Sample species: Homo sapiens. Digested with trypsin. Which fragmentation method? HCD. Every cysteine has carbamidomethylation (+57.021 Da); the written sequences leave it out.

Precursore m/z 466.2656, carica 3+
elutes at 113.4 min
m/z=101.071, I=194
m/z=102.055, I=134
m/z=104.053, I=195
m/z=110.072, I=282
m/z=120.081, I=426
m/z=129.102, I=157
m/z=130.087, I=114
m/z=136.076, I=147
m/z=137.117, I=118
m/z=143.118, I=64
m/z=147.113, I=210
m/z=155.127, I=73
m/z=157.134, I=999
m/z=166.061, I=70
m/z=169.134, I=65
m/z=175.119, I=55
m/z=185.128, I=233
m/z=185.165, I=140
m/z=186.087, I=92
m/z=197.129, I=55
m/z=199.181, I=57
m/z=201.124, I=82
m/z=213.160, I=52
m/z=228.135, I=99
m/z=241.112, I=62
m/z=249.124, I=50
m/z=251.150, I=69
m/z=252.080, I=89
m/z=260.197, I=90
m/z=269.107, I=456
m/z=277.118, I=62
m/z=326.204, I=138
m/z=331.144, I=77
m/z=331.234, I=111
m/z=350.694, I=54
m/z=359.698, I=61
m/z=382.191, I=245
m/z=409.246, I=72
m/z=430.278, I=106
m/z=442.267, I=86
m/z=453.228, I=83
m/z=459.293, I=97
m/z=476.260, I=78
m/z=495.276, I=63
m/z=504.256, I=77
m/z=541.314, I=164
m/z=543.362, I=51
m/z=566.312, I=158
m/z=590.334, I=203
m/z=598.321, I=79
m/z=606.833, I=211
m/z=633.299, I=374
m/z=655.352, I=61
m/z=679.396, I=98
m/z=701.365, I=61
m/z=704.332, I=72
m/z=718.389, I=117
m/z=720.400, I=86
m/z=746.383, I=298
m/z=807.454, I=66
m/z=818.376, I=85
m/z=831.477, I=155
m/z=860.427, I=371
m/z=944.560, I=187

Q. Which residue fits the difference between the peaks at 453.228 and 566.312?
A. The distance between the peaks is 113.084, which fits the residue mass of leucine or isoleucine (L/I), 113.084.

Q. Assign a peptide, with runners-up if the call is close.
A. AIMHLLQMQALK
Probability: 99%

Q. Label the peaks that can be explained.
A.
101.07 → imm(Q)
104.05 → imm(M)
110.07 → imm(H)
129.10 → y1-H2O+
130.09 → y1-NH3+
147.11 → y1+
157.13 → a2+
185.13 → b2+
241.11 → internal-MH-CO
251.15 → internal-HL
260.20 → y2+
269.11 → internal-MH
331.14 → internal-MQA
331.23 → y3+
359.70 → y6++
382.19 → internal-IMH
442.27 → y4-NH3+
453.23 → b4+
459.29 → y4+
495.28 → internal-IMHL
541.31 → y9++
566.31 → b5+
590.33 → y5+
598.32 → y10-NH3++
606.83 → y10++
679.40 → b6+
701.37 → y6-NH3+
718.39 → y6+
807.45 → b7+
831.48 → y7+
944.56 → y8+

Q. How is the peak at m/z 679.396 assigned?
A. The ion b6+ gives the peak at m/z 679.396; it corresponds to the first 6 residues (AIMHLL), charge 1+.

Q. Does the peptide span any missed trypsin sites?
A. Missed sites: 0.

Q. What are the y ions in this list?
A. y1, y2, y3, y4, y5, y6, y7, y8, y9 and y10.

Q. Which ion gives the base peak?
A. The ion at m/z 157.134 is a2+, corresponding to the first 2 residues (AI), charge 1+, minus CO.